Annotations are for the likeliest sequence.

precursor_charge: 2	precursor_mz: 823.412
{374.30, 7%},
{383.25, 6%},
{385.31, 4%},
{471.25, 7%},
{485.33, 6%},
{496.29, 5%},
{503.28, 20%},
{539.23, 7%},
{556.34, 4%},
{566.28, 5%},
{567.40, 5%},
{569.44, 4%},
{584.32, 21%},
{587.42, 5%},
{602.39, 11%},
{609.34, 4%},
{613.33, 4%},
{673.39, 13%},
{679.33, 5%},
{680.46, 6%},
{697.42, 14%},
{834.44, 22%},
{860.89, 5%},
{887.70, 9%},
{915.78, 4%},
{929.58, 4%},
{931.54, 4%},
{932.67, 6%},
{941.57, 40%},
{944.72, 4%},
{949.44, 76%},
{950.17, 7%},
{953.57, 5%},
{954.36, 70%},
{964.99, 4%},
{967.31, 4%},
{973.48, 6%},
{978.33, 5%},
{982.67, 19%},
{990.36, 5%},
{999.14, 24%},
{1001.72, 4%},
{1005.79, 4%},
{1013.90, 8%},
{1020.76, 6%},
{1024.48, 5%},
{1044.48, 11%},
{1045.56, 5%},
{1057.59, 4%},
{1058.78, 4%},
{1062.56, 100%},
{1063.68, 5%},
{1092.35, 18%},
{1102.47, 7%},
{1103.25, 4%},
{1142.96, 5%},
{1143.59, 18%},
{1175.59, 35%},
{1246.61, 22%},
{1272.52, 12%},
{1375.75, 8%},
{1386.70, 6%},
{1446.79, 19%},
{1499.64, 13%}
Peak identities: no ion series assigned
ID: no reliable match

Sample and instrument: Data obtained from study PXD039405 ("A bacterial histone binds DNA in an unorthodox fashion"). Sample conditions: organism: Bdellovibrio bacteriovorus; material: cells; extract: sucrose gradient top fraction (soluble cytosolic proteins); method: LTQ Orbitrap Velos, CID, 120 min stepped gradient. Protease used: trypsin. Fragment ions were generated by CID. Low-resolution MS/MS; allow 0.5 m/z on fragment masses.